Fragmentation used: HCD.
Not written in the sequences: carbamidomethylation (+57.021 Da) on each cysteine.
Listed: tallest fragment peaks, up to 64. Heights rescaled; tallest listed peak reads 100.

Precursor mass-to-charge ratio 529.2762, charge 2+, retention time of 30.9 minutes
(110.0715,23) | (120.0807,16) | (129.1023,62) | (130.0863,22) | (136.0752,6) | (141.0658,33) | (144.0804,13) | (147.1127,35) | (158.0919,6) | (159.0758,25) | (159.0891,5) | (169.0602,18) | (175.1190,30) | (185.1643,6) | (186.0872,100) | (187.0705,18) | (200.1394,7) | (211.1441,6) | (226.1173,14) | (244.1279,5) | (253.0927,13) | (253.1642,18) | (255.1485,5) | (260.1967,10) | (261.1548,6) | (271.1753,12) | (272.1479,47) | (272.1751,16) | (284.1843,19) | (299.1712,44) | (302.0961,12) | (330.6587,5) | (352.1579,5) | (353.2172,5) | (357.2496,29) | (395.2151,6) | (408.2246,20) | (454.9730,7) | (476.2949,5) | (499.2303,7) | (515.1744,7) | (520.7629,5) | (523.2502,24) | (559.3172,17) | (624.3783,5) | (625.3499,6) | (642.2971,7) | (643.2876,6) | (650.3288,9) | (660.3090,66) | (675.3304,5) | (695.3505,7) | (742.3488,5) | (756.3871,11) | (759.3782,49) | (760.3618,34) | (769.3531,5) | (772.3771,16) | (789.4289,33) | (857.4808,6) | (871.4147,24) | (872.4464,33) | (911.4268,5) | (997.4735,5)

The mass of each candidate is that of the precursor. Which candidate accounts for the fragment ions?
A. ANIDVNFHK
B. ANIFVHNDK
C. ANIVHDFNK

C
b and y ions matched: 6 for A, 6 for B and 10 for C.

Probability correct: 0.99
Labelled peaks:
ion	m/z
imm. H	110.0715
imm. F	120.0807
y1-H2O	129.1023
y1-NH3	130.0863
y1	147.1127
a2	158.0919
b2-NH3	169.0602
b2	186.0872
y2-NH3	244.1279
int. HD	253.0927
y2	261.1548
a3	271.1753
b3	299.1712
y5++	330.6587
y3	408.2246
int. VHDF	499.2303
precursor-NH3++	520.7629
y4	523.2502
y5-H2O	642.2971
y5-NH3	643.2876
b6	650.3288
y5	660.3090
y6-NH3	742.3488
y6	759.3782